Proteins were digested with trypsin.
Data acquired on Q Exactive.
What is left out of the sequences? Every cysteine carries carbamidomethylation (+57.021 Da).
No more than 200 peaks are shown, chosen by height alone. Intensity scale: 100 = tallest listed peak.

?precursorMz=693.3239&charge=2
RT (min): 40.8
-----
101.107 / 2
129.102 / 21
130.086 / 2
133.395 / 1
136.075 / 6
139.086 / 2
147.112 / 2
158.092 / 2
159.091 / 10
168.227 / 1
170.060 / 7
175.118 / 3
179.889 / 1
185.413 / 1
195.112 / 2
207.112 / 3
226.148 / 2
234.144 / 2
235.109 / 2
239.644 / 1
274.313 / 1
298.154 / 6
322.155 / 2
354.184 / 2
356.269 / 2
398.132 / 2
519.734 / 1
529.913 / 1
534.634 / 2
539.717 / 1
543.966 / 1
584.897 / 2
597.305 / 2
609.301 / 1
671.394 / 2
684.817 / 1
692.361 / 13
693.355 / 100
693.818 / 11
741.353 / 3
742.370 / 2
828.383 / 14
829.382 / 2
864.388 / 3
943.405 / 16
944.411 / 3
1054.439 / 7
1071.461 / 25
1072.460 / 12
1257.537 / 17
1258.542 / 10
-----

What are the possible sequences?
KWQDSGSSFSTR
P(correct): 99%
Other contenders: none in contention

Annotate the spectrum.
101.107 is a1 | 158.092 is y1-17 | 159.091 is imm(W) | 175.118 is y1 | 207.112 is int. SF-28 | 235.109 is int. SF | 298.154 is b2-17 | 597.305 is y5 | 684.817 is parent-17(2+) | 741.353 is y7 | 828.383 is y8 | 829.382 is y8+i | 943.405 is y9 | 944.411 is y9+i | 1054.439 is y10-17 | 1071.461 is y10 | 1072.460 is y10+i | 1257.537 is y11 | 1258.542 is y11+i

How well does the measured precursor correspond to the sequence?
The calculated value is m/z 693.3258, and the resulting error is -2.8 ppm.